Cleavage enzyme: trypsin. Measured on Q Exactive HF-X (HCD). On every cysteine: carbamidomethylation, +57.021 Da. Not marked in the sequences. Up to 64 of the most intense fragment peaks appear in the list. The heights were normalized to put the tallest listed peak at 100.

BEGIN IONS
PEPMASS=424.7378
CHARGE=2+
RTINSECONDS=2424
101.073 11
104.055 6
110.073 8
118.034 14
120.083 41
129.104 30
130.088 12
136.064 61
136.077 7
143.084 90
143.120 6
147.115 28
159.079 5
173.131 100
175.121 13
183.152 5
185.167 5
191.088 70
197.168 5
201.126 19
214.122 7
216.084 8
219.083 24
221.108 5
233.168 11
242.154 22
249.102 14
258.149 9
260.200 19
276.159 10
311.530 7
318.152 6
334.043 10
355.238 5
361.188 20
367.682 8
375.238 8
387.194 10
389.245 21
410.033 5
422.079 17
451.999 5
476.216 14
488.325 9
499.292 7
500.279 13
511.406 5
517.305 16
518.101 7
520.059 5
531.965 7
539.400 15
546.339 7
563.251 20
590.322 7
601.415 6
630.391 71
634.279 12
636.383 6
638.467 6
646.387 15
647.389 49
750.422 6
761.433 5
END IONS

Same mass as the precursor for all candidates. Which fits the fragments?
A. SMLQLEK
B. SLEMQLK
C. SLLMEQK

The answer is A. Matches among the b and y ions: 7 for A, 4 for B and 3 for C.

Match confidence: confident
Explained peaks: y1 = 147.115, y2 = 276.159, y3 = 389.245, y4 = 517.305, y5 = 630.391, y6 = 761.433, b2 = 219.083, y1-H2O = 129.104, y1-NH3 = 130.088, y2-H2O = 258.149, y4-H2O = 499.292, y4-NH3 = 500.279, a2 = 191.088, internal LQL = 355.238, Imm-Q = 101.073, Imm-M = 104.055